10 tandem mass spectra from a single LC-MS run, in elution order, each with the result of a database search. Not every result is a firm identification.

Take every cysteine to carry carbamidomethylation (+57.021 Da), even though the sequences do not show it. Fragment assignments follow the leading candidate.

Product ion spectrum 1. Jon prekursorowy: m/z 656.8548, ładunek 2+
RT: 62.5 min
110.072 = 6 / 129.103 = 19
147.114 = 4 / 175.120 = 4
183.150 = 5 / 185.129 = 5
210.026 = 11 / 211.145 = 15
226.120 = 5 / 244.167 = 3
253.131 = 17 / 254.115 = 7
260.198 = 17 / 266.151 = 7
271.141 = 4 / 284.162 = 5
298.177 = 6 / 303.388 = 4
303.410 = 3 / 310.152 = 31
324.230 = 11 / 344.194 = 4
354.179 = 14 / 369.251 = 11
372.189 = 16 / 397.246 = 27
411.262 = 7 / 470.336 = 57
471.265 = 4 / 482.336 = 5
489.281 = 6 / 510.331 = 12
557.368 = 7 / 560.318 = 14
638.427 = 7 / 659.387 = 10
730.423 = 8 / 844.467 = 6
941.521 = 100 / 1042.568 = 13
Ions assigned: 175.120 y1, 253.131 b2-H2O, 254.115 b2-NH3, 271.141 b2, 344.194 a3, 354.179 b3-H2O, 372.189 b3, 471.265 y10^2, 489.281 y5, 560.318 y6, 659.387 y7, 730.423 y8, 844.467 y9, 941.521 y10, 1042.568 y11
What it could be:
1) [+27.9949]-NKTPNAVAGAVSR, probability 85%

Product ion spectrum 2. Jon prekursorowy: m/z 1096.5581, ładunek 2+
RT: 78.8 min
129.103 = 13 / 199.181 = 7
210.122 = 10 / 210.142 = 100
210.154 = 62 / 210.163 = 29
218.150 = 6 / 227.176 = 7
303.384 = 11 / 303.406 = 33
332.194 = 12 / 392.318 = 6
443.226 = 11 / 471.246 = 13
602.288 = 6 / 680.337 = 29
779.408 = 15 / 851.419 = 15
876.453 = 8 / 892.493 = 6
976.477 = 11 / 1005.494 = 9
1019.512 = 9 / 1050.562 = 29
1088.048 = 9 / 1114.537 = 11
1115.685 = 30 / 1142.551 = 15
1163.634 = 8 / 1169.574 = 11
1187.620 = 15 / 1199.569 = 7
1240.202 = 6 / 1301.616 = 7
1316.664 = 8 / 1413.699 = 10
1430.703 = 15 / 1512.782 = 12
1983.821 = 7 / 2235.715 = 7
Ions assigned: 129.103 y1-H2O, 199.181 a2, 218.150 y2, 227.176 b2, 332.194 y3, 443.226 y4-NH3, 471.246 b4, 680.337 y6, 779.408 y7, 876.453 b7, 892.493 y8, 1005.494 b8, 1050.562 y10, 1088.048 precursor-NH3^2, 1142.551 b9, 1187.620 y11, 1199.569 b10, 1316.664 y12, 1413.699 b12, 1430.703 y13, 1512.782 b13
What it could be:
1) LLEDYKNEHGTIVGYQNAK, probability 99%

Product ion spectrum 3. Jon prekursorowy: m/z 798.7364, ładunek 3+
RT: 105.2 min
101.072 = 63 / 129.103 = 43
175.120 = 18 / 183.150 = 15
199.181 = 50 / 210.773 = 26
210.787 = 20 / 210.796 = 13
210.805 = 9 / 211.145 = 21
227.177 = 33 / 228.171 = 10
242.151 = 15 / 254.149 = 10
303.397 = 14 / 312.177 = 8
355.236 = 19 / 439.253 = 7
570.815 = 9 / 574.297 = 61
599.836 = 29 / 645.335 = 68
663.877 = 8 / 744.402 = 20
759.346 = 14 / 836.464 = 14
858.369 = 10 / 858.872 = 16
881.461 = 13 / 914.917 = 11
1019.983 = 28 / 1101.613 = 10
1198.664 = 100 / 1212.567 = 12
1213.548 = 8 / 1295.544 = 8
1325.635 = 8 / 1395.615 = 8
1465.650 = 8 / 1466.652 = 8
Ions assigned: 101.072 Imm-Q, 175.120 y1, 183.150 internal PL-CO, 199.181 a2, 211.145 internal PL, 227.177 b2, 242.151 internal LQ, 355.236 b3, 574.297 y5, 645.335 y6, 744.402 y7, 858.369 y15^2, 858.872 y15^2+i, 881.461 y8, 914.917 y16^2, 1019.983 y18^2, 1212.567 y11
What it could be:
1) ILQPLIDCDLSDEHVAPNSTR selected as M+1, probability 99%

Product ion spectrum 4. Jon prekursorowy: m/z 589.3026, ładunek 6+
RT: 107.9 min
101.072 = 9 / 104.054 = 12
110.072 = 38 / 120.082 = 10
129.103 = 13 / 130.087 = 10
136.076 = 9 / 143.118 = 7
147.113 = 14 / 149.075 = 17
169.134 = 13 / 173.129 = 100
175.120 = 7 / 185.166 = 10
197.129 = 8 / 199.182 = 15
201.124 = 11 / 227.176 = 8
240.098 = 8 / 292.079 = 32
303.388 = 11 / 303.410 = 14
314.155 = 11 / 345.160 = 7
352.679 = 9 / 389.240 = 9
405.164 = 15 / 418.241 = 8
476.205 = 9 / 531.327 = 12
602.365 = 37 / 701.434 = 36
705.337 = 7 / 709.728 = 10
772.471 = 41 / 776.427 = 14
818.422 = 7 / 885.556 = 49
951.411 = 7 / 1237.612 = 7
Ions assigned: 101.072 Imm-Q, 110.072 Imm-H, 129.103 y1-H2O, 130.087 y1-NH3, 136.076 Imm-Y, 147.113 y1, 173.129 a2, 201.124 b2, 389.240 y3, 1237.612 y10
What it could be:
1) SIQQ[+0.9840]QSLHIPVLGHAEGVCHVYIDRDADLEK selected as M+2, probability 15%
2) SIQQQ[+0.9840]SLHIPVLGHAEGVCHVYIDRDADLEK selected as M+2, probability 15%
3) SIQ[+0.9840]QQSLHIPVLGHAEGVCHVYIDRDADLEK selected as M+2, probability 10%
4) SIQQQSLHIPVLGHAEGVCHVYIDRDADLEK selected as M+3, probability 10%
Deamidation and a 13C precursor both add about 1 Da.

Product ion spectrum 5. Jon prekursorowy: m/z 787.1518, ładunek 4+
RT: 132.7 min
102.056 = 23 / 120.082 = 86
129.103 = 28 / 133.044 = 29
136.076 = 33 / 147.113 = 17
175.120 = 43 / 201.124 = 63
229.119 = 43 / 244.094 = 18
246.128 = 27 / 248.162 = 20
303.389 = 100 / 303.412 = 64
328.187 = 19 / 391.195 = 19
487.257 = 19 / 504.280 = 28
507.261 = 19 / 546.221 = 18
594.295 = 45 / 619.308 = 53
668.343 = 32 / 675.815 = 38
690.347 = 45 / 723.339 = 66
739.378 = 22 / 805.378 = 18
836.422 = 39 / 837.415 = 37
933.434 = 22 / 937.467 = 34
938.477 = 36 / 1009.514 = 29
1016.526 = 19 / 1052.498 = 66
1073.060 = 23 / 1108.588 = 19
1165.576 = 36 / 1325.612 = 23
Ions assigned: 102.056 Imm-E, 120.082 Imm-F, 136.076 Imm-Y, 175.120 y1, 201.124 a2, 229.119 b2, 328.187 b3, 391.195 y3, 487.257 y4-NH3, 504.280 y4, 619.308 y5, 690.347 y6, 837.415 y7
What it could be:
1) DIVEVPKGYVYVNNKELSMEFADITDR selected as M+1, probability 85%

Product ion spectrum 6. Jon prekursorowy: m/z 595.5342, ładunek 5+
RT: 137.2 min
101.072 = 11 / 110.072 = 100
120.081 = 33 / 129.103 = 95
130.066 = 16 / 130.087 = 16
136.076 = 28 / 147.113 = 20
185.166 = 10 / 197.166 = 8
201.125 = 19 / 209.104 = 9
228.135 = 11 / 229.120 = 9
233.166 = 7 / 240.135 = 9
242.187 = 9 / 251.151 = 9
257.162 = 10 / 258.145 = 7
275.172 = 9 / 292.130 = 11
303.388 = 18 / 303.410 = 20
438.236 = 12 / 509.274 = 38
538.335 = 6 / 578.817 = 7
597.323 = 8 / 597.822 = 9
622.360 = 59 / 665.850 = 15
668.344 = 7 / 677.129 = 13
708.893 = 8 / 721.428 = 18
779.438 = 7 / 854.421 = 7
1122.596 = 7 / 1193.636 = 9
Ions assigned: 101.072 Imm-Q, 110.072 Imm-H, 120.081 Imm-F, 129.103 y1-H2O, 130.087 y1-NH3, 136.076 Imm-Y, 147.113 y1, 201.125 internal LS, 209.104 internal HA, 228.135 internal LN, 229.120 internal DL, 242.187 b2, 251.151 internal LH, 257.162 y2-H2O, 258.145 y2-NH3, 275.172 y2, 292.130 internal YQ, 438.236 y3, 509.274 y4, 538.335 b5-H2O, 578.817 b10^2, 597.323 y10^2, 597.822 y10^2+i, 622.360 y5, 665.850 y11^2, 708.893 b12^2, 721.428 y6, 1122.596 y9, 1193.636 y10
What it could be:
1) KLNLSKEDLDLFILHAYTHVLAYQK selected as M+1, probability 99%

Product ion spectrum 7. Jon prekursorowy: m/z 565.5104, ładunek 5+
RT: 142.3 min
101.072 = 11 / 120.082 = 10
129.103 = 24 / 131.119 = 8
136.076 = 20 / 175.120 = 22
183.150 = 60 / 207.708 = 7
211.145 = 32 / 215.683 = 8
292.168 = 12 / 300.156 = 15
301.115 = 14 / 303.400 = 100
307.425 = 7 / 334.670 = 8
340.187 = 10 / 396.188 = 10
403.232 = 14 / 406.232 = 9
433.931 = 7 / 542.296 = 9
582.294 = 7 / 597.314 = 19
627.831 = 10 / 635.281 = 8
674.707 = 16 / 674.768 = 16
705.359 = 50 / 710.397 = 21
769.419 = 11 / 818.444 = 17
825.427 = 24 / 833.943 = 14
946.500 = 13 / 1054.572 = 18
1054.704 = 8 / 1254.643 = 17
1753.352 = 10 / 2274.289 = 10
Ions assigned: 101.072 Imm-Q, 136.076 Imm-Y, 175.120 y1, 183.150 internal PL-CO, 211.145 internal PL, 292.168 b2, 300.156 internal EGL, 301.115 internal NEG, 340.187 internal PLE, 403.232 y3, 597.314 y5, 627.831 y11^2, 705.359 b6, 710.397 y6, 769.419 y14^2, 818.444 b7, 825.427 y7, 833.943 y15^2, 946.500 b8, 1054.572 y9, 1254.643 y11
What it could be:
1) YKNEGLLQPLEGLIEATKDLGHIDR selected as M+1, probability 99%

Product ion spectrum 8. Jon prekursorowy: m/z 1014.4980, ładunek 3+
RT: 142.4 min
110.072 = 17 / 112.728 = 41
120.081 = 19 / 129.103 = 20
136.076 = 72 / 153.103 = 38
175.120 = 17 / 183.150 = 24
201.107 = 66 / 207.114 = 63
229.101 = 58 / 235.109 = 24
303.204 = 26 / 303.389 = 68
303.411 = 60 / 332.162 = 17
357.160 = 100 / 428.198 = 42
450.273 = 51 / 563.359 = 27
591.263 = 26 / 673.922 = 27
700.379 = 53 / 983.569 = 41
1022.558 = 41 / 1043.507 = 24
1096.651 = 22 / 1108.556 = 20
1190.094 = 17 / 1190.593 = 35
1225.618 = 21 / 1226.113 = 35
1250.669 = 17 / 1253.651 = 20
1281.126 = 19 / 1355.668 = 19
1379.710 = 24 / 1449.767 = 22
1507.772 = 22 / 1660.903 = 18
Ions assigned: 110.072 Imm-H, 120.081 Imm-F, 129.103 y1-H2O, 136.076 Imm-Y, 207.114 a2, 235.109 b2, 303.204 y3, 332.162 b3, 357.160 internal PMQ, 428.198 internal PMQA, 450.273 y4, 563.359 y5, 591.263 b5, 1022.558 y10, 1108.556 y21^2, 1190.094 y22^2, 1190.593 y22^2+i, 1225.618 y23^2, 1226.113 y23^2+i, 1250.669 y12, 1281.126 y24-NH3^2, 1379.710 y13, 1507.772 y14
What it could be:
1) AYPMQAYMQAGAHIQEDISDASVIFGVK selected as M+1, probability 90%

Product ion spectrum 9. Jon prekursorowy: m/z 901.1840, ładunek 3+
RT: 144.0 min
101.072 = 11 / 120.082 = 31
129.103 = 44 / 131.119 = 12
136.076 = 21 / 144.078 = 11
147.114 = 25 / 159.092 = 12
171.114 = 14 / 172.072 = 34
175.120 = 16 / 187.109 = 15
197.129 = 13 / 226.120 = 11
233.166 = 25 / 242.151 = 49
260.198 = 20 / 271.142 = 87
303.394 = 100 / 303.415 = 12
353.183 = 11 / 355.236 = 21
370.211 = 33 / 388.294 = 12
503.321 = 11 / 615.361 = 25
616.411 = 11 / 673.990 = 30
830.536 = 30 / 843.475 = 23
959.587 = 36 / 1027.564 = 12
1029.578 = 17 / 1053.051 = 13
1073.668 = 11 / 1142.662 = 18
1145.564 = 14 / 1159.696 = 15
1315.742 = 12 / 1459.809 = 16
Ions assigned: 120.082 Imm-F, 129.103 y1-H2O, 144.078 a2, 147.114 y1, 171.114 internal IG, 172.072 b2, 260.198 y2, 271.142 b3, 353.183 b4-NH3, 355.236 internal GVVV, 370.211 b4, 388.294 y3, 503.321 y4, 616.411 y5, 830.536 y7, 959.587 y8, 1029.578 b10, 1142.662 b11, 1159.696 y10, 1459.809 y13
What it could be:
1) NGVVVDKFIGLVDANSIETLIDKLK selected as M+1, probability 99%

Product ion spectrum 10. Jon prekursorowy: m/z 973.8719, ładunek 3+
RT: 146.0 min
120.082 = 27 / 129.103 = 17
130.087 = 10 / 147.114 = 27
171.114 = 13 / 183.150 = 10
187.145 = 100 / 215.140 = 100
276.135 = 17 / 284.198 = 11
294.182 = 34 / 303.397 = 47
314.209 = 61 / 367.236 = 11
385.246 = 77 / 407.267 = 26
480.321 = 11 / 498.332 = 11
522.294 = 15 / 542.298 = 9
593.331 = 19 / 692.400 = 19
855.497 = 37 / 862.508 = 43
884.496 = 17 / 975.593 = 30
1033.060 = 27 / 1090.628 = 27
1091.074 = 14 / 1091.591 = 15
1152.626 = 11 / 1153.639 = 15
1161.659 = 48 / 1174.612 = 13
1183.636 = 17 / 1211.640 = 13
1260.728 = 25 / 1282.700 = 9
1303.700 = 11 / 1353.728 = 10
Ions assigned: 120.082 Imm-F, 129.103 y1-H2O, 130.087 y1-NH3, 147.114 y1, 171.114 internal VA, 187.145 a2, 215.140 b2, 276.135 internal FQ, 284.198 internal IVA, 294.182 y2, 314.209 b3, 367.236 b4-H2O, 385.246 b4, 407.267 y3, 480.321 b5-H2O, 498.332 b5, 522.294 y4, 593.331 y5, 692.400 y6, 855.497 b8, 862.508 y8, 975.593 y9, 1033.060 y19^2, 1090.628 y10, 1161.659 y11, 1174.612 b11, 1211.640 y22^2, 1260.728 y12, 1303.700 y24^2
What it could be:
1) TIVAINKDPEAPIFQVADIGIVADLFK with a sodium ion in place of a proton (+21.982 Da); the site is not settled, probability 90%

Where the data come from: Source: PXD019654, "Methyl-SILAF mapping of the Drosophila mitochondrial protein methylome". Organism: Drosophila melanogaster. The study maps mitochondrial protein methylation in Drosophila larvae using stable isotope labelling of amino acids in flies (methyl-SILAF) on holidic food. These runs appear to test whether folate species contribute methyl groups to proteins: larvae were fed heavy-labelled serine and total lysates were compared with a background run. Digestion was done with trypsin. Peptides were fragmented with HCD.